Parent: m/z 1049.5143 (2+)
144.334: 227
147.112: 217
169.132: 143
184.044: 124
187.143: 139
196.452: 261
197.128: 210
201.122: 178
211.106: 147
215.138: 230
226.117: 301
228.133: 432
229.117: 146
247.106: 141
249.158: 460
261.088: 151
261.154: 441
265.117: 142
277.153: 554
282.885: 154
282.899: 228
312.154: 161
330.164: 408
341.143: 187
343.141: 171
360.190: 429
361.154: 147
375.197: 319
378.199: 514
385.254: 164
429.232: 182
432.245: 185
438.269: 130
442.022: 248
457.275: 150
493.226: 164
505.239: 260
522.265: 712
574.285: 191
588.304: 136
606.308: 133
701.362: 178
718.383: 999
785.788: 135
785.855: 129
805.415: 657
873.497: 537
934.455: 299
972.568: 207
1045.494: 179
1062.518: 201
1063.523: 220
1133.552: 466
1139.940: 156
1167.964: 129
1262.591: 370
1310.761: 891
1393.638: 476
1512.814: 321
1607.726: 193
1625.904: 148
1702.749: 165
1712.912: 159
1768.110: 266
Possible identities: {"LYTLDVMEAQESPVFNNK": "99%"}
Monoisotopic mass: 2097.0089 Da | Error: +2.5 ppm | Explained intensity: 62% | Cleavages seen: 15 of 17 | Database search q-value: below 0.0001 | Organism: Sparus aurata
Peak annotations: y1 = 147.112 | y2 = 261.154 | y3 = 375.197 | y4 = 522.265 | y6 = 718.383 | y7 = 805.415 | y8 = 934.455 | y9 = 1062.518 | y10 = 1133.552 | y11 = 1262.591 | y12 = 1393.638 | y14 = 1607.726 | b2 = 277.153 | b3 = 378.199 | b5 = 606.308 | y4-NH3 = 505.239 | y6-NH3 = 701.362 | y9-NH3 = 1045.494 | b3-H2O = 360.190 | b5-H2O = 588.304 | a2 = 249.158 | internal-PV-CO = 169.132 | internal-TL-CO = 187.143 | internal-PV = 197.128 | internal-LD-CO = 201.122 | internal-TL = 215.138 | internal-LD = 229.117 | internal-YT-H2O = 247.106 | internal-ME = 261.088 | internal-YT = 265.117 | internal-TLD-H2O = 312.154 | internal-TLD = 330.164 | internal-TLDV = 429.232 | internal-YTLD = 493.226 | y9 isotope = 1063.523

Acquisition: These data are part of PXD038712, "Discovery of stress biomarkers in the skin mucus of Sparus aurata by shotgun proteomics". Material from Sparus aurata was analysed. The sample: material: skin mucus; treatment: repeated net-handling. Proteins were digested with trypsin. Instrument | Q Exactive.